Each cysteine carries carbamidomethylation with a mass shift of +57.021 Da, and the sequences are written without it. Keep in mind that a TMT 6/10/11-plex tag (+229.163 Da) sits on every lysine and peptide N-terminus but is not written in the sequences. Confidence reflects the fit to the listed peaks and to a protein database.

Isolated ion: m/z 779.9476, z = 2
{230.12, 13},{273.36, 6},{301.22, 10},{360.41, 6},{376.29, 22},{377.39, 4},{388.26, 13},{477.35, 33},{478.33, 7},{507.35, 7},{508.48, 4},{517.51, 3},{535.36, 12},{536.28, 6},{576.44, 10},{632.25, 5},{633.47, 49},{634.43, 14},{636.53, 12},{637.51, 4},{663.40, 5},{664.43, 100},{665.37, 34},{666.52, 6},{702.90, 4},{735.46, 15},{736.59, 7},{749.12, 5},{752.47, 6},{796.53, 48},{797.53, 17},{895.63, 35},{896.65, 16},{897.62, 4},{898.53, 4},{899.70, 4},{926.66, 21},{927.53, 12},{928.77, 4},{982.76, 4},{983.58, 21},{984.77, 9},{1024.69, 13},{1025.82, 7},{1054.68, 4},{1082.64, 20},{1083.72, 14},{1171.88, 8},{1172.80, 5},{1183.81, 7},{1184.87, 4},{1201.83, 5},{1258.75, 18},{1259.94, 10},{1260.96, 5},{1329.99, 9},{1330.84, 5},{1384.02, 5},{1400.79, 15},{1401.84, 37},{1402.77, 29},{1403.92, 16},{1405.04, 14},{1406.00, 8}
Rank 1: ASFEVYGVTK
Probability: 99%
Other candidates: -
Modifications: only the fixed ones | Formula: C67[13C]8H117N13[15N]2O20 | Error: -0.1 ppm | Source protein: Uncharacterized protein (PCAL00307_LOCUS18317, A0A7S4EC60) | Taxon: Pelagomonas calceolata | Residues the ladder does not order: none
Peak labels: 273.36 is a1, 301.22 is b1, 360.41 is a2, 376.29 is y1, 377.39 is y1 iso1, 388.26 is b2, 477.35 is y2, 478.33 is y2 iso1, 507.35 is a3, 535.36 is b3, 576.44 is y3, 633.47 is y4, 634.43 is y4 iso1, 636.53 is a4, 664.43 is b4, 665.37 is b4 iso1, 735.46 is a5, 796.53 is y5, 797.53 is y5 iso1, 895.63 is y6, 896.65 is y6 iso1, 898.53 is a6, 926.66 is b6, 927.53 is b6 iso1, 983.58 is b7, 984.77 is b7 iso1, 1024.69 is y7, 1025.82 is y7 iso1, 1054.68 is a8, 1082.64 is b8, 1083.72 is b8 iso1, 1183.81 is b9, 1184.87 is b9 iso1, 1258.75 is y9, 1259.94 is y9 iso1

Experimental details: This sample is of Pelagomonas calceolata origin. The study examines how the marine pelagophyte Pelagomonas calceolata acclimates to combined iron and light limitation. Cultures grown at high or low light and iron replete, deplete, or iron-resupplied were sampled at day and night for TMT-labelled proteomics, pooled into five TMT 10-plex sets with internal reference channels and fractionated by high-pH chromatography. Proteolysis: trypsin. Tandem mass spectra were obtained on LTQ Orbitrap Velos by means of CID fragmentation. Fragment tolerance: 0.5 m/z.